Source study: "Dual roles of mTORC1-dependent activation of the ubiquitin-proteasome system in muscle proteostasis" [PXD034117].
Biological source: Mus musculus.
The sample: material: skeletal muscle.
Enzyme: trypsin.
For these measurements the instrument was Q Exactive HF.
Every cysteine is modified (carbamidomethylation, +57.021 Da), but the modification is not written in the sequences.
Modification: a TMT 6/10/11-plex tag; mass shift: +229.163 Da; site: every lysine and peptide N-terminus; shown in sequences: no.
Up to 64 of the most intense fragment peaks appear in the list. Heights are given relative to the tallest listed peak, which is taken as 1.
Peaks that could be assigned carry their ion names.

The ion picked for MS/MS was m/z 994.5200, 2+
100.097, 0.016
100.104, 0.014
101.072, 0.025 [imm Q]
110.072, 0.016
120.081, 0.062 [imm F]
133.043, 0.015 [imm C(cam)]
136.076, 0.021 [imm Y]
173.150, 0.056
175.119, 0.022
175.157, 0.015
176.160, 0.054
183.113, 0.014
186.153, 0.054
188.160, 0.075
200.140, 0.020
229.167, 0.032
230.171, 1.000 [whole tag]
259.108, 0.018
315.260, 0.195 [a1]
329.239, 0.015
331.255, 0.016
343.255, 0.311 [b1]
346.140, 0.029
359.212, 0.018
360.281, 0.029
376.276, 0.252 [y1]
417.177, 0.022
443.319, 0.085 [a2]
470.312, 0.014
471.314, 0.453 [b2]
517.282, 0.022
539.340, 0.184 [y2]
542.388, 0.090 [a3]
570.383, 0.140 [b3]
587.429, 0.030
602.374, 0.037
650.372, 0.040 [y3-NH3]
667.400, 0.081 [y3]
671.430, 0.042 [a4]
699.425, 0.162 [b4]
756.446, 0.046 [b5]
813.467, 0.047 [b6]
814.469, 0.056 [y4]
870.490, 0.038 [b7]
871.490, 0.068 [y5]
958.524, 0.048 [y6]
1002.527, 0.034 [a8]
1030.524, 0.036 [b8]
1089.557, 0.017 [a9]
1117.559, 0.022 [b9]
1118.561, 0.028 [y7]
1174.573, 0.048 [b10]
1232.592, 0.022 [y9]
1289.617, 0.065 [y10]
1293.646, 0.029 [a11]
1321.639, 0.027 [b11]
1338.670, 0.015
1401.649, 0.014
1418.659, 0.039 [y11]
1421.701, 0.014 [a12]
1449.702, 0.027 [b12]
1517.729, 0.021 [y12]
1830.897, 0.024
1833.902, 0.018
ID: LQVEGGGCSGFQYK (near certain)
Modifications: only the fixed ones
Molecular formula: C82[13C]8H140N20[15N]2O26S
Mass error: +0.8 ppm
Matched intensity: 85%
Bond coverage: 13 of 13
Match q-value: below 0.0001
Source protein: Iron-sulfur cluster assembly 2 homolog, mitochondrial (Isca2, Q9DCB8)
Location: 72-85
Neutral mass: 1987.025 Da
Order not shown by the fragments: none